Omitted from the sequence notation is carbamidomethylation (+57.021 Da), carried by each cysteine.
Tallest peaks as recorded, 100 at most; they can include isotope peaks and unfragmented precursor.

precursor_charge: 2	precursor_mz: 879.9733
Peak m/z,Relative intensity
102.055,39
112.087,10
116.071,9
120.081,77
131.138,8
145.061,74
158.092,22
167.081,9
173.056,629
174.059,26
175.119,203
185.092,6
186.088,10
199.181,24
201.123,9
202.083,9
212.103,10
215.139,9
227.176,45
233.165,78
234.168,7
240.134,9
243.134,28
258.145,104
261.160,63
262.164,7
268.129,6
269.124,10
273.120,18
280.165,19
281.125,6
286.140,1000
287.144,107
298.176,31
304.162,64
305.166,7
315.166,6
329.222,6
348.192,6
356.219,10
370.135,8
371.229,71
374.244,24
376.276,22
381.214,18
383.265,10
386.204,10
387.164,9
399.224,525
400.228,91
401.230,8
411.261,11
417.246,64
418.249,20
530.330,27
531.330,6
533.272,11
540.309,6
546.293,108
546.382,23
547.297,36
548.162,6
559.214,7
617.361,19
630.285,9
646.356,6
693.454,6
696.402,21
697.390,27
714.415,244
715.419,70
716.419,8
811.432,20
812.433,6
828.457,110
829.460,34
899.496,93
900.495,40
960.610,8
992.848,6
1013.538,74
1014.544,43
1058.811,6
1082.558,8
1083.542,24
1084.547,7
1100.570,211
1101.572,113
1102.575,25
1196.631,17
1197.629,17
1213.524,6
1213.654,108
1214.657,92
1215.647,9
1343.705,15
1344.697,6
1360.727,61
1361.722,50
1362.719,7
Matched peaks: 175.12 -> y1 +R; 304.16 -> y2 +E; 417.25 -> y3 +L; 530.33 -> y4 +L; 617.36 -> y5 +S; 714.42 -> y6 +P; 828.46 -> y7 +N; 899.50 -> y8 +A; 1013.54 -> y9 +N; 1100.57 -> y10 +S; 1213.65 -> y11 +L; 1360.73 -> y12 +F; 173.06 -> b1 +(carb)-E; 286.14 -> b2 +L; 399.22 -> b3 +L; 546.29 -> b4 +F; 158.09 -> y1-NH3; 696.40 -> y6-H2O; 697.39 -> y6-NH3; 811.43 -> y7-NH3; 1082.56 -> y10-H2O; 1083.54 -> y10-NH3; 1196.63 -> y11-NH3; 1343.71 -> y12-NH3; 268.13 -> b2-H2O; 381.21 -> b3-H2O; 145.06 -> a1; 258.15 -> a2; 371.23 -> a3; 167.08 -> internal PS-H2O; 185.09 -> internal PS; 186.09 -> internal NA; 199.18 -> internal LL-CO; 201.12 -> internal LS; 202.08 -> internal SN; 212.10 -> internal NP; 215.14 -> internal LE-CO; 227.18 -> internal LL; 233.17 -> internal LF-CO; 243.13 -> internal LE; 261.16 -> internal LF; 273.12 -> internal SNA; 280.17 -> internal PSL-H2O; 298.18 -> internal PSL; 315.17 -> internal LSN; 348.19 -> internal FLS; 356.22 -> internal LLE; 374.24 -> internal LLF; 386.20 -> internal LSNA; 387.16 -> internal SNAN; 411.26 -> internal PSLL; 102.06 -> imm(E); 112.09 -> imm(R-NH3); 120.08 -> imm(F); 174.06 -> b1 M+1; 234.17 -> internal LF-CO M+1; 262.16 -> internal LF M+1; 287.14 -> b2 M+1; 305.17 -> y2 M+1; 400.23 -> b3 M+1; 401.23 -> b3 M+2; 418.25 -> y3 M+1; 531.33 -> y4 M+1; 547.30 -> b4 M+1; 715.42 -> y6 M+1; 716.42 -> y6 M+2; 812.43 -> y7-NH3 M+1; 829.46 -> y7 M+1; 900.50 -> y8 M+1; 1014.54 -> y9 M+1; 1084.55 -> y10-NH3 M+1; 1101.57 -> y10 M+1; 1102.58 -> y10 M+2; 1197.63 -> y11-NH3 M+1; 1214.66 -> y11 M+1; 1344.70 -> y12-NH3 M+1; 1361.72 -> y12 M+1; 1362.72 -> y12 M+2
Candidate peptides:
  (carb)-ELLFLSNANPSLLER	99%
Mods: carbamylation on the N-terminus | Mass error: +0.5 ppm | Backbone bonds with an ion: 14 of 14 | Protein: Small ribosomal subunit protein mS29 (DAP3, P51398) | Location: 379-393

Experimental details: Taxonomy: Homo sapiens. Protease for the digest: trypsin. The fragments were produced by HCD.